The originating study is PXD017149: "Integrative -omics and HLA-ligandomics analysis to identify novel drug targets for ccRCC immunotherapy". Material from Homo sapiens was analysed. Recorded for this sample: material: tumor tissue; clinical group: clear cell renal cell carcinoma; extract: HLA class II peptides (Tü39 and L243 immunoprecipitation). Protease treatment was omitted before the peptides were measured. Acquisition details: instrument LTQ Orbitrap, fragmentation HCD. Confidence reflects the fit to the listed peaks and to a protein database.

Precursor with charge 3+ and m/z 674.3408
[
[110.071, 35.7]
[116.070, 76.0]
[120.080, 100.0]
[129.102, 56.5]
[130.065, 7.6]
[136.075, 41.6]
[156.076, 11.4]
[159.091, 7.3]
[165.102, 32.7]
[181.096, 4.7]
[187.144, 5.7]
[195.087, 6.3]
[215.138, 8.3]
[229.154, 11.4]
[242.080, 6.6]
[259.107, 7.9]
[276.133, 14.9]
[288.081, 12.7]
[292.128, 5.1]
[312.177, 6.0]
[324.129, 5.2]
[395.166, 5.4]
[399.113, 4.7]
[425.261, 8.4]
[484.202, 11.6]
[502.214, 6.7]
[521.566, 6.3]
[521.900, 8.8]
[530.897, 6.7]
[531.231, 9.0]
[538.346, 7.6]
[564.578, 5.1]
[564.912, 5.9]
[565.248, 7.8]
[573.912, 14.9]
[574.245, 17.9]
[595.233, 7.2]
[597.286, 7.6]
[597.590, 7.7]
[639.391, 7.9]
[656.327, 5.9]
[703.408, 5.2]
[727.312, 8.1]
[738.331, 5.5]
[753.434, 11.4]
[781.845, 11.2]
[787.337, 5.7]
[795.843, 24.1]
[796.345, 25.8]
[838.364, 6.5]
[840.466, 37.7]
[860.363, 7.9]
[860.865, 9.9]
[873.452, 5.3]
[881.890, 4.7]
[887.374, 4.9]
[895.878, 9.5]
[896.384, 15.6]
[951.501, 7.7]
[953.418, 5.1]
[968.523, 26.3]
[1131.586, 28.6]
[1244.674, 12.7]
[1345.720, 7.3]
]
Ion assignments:
156.076 y1 +H
312.177 y2 +R
425.261 y3 +L
538.346 y4 +I
639.391 y5 +T
753.434 y6 +N
840.466 y7 +S
968.523 y8 +Q
1131.586 y9 +Y
1244.674 y10 +L
1345.720 y11 +T
276.133 b2 +FQ
951.501 y8-NH3
259.107 b2-NH3
187.144 int. LT-CO
215.138 int. LT
288.081 int. DGD
292.128 int. YQ
110.071 immonium H
120.080 immonium F
136.075 immonium Y
ID: FQDGDLTLYQSNTILRH
Confidence: confident, 99%
Formula: C89H137N25O29 | Calculated mass: 2020.0014 Da | Precursor error: -0.4 ppm | Matched intensity: 44% | Backbone bonds with an ion: 12 of 16 | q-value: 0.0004 | Protein: Glutathione S-transferase P (GSTP1, P09211) | Location: 56-72 | Taxon: Homo sapiens | Precursor neutral mass: 2020.001 Da | Order taken from the database: F1-Q2, D3-L6